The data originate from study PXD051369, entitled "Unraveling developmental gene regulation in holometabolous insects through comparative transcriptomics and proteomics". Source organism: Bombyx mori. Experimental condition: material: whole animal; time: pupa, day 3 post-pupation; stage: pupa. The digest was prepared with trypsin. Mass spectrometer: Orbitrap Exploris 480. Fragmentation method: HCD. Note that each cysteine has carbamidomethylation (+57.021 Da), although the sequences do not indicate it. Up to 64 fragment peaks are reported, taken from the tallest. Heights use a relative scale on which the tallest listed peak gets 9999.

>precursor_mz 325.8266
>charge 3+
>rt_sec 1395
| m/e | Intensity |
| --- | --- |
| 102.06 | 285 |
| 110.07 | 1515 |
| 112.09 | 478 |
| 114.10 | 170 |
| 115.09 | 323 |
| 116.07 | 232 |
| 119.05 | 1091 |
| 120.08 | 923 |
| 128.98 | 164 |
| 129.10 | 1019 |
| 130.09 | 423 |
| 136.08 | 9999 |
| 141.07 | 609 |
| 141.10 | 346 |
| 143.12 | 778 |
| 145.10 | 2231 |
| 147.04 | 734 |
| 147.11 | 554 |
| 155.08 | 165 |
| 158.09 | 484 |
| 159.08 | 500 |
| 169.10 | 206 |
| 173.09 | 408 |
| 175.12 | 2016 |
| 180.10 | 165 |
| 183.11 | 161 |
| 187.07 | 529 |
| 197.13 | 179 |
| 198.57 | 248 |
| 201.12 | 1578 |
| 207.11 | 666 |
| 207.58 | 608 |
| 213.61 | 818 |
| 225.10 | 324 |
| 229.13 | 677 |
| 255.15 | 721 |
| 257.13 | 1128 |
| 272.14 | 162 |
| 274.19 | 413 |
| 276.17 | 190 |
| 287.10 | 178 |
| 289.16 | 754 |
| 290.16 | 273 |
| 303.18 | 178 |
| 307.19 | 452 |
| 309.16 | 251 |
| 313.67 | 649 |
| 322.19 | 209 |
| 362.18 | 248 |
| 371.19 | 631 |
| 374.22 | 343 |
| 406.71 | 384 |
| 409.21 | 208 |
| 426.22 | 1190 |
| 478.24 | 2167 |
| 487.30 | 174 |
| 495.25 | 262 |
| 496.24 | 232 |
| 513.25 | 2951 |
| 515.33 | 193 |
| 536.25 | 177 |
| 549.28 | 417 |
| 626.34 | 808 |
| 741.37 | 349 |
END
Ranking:
1. YADLSHNR [near certain]
Modified residues: none
Molecular formula: C41H62N14O14
Theoretical neutral mass: 974.4570 Da
Mass error: +1.0 ppm
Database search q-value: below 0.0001
Species: Bombyx mori
Observed mass: 974.458 Da
Peak identities: 136.08 -> immonium Y, 513.25 -> y4, 175.12 -> y1, 201.12 -> LS internal, 110.07 -> immonium H, 426.22 -> y3, 257.13 -> y4++, 213.61 -> y3++, 626.34 -> y5, 289.16 -> y2, 207.11 -> a2, 313.67 -> y5++, 371.19 -> y6++, 187.07 -> AD internal, 159.08 -> AD-CO internal, 158.09 -> y1-NH3, 112.09 -> immonium R-NH3, 406.71 -> y7++, 741.37 -> y6, 225.10 -> SH internal, 495.25 -> y4-H2O, 362.18 -> y6-H2O++, 272.14 -> y2-NH3, 183.11 -> LS-H2O internal